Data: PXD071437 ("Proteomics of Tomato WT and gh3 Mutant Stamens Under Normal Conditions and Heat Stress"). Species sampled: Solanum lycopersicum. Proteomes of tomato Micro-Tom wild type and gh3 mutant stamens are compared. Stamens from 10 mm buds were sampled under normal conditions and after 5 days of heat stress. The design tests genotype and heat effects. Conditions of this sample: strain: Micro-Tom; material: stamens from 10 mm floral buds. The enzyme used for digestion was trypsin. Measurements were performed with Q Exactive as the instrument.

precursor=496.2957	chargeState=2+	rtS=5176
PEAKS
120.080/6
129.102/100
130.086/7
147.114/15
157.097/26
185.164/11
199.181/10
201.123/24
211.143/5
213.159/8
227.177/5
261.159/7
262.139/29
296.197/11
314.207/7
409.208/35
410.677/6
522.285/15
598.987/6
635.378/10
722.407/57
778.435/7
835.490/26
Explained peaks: y1 = 147.114, y2 = 262.139, y3 = 409.208, y5 = 635.378, y6 = 722.407, y7 = 835.490, b2 = 157.097, y1-NH3 = 130.086, a2 = 129.102, VI-CO internal = 185.164, LI-CO internal = 199.181, IS internal = 201.123, VI internal = 213.159, LI internal = 227.177, IF internal = 261.159, ISL-H2O internal = 296.197, ISL internal = 314.207, imm. F = 120.080
Candidate sequences:
* GVISLIFDK: almost certain, 99%
Mods: none; Elemental formula: C47H78N10O13; Calculated monoisotopic mass: 990.5750 Da; Matched intensity: 91%; Bond coverage: 6 of 8